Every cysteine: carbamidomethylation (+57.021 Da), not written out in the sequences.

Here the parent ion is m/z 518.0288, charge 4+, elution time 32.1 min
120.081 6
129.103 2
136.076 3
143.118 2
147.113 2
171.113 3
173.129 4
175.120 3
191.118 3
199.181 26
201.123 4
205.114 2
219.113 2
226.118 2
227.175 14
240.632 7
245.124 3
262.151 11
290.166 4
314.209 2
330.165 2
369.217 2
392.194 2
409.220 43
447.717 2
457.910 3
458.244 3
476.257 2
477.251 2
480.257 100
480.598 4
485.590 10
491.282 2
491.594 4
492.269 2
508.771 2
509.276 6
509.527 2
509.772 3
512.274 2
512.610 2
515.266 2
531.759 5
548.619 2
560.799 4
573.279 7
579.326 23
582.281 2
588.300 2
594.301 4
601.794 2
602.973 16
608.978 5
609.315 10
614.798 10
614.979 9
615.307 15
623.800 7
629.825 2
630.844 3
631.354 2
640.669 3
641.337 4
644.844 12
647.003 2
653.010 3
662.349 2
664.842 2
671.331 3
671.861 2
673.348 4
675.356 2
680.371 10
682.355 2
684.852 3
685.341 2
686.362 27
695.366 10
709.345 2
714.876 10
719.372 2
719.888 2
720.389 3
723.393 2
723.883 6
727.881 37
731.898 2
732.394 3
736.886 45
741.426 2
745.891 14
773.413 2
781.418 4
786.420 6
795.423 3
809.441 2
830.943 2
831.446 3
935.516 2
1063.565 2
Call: LLYTLHGHQGPATTVAFSR - very high
Mods: none
Formula: C94H145N27O26
Precursor error: +0.3 ppm
Share of listed intensity explained: 64%
Cleavages seen: 13 of 18
Stretches of unproven order: Y3-T4, L5-H6, G7-H8, P11-A12
Assigned peaks: [(120.081, "immonium F"), (136.076, "immonium Y"), (143.118, "internal VA-CO"), (171.113, "internal VA"), (173.129, "internal TV-CO"), (175.120, "y(1)"), (191.118, "internal AF-CO"), (199.181, "a(2)"), (201.123, "internal TV"), (205.114, "y(3)^2+"), (219.113, "internal AF"), (226.118, "internal GPA"), (227.175, "b(2)"), (240.632, "y(4)^2+"), (245.124, "y(2)-NH3"), (262.151, "y(2)"), (290.166, "y(5)^2+"), (392.194, "y(3)-NH3"), (409.220, "y(3)"), (480.257, "y(4)"), (491.282, "b(4)"), (560.799, "b(10)^2+"), (579.326, "y(5)"), (614.979, "y(17)^3+"), (615.307, "y(17)^3+ M+1"), (644.844, "b(12)^2+"), (664.842, "y(13)^2+"), (680.371, "y(6)"), (686.362, "b(13)-H2O^2+"), (695.366, "b(13)^2+"), (736.886, "b(14)-H2O^2+"), (741.426, "b(6)"), (745.891, "b(14)^2+"), (781.418, "y(7)"), (786.420, "b(15)-H2O^2+"), (795.423, "b(15)^2+"), (830.943, "b(16)^2+"), (831.446, "b(16)^2+ M+1"), (935.516, "b(8)"), (1063.565, "b(9)")]

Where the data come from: Fragmentation: HCD. The sample consists of synthetic peptides.